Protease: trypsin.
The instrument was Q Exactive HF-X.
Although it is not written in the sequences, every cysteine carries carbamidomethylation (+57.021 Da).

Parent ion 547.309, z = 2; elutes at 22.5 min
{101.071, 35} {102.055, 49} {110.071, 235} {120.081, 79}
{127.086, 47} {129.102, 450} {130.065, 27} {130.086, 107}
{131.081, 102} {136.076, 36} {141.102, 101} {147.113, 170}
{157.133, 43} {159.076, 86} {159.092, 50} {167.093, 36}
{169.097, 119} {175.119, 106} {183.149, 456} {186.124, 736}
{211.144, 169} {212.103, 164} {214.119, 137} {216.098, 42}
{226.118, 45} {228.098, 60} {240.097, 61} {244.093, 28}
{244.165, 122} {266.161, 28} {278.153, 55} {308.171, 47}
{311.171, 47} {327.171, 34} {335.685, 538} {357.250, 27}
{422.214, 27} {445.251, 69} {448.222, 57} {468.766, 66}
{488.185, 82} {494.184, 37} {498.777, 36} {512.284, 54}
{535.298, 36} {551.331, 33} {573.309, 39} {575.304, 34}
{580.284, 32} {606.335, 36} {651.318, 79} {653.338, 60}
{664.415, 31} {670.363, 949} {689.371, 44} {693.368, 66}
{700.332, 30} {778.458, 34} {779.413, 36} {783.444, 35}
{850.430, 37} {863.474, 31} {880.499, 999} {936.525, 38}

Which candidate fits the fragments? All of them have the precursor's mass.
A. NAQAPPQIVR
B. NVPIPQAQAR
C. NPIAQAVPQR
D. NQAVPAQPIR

Pick B, NVPIPQAQAR.

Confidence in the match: 99%
Peak labels:
- 101.071: Imm-Q
- 175.119: y1
- 183.149: internal-PI-CO
- 186.124: a2
- 211.144: internal-PI
- 214.119: b2
- 226.118: internal-PQ
- 311.171: b3
- 327.171: y6-NH3++
- 335.685: y6++
- 445.251: y4
- 573.309: y5
- 653.338: y6-NH3
- 670.363: y6
- 783.444: y7
- 863.474: y8-NH3
- 880.499: y8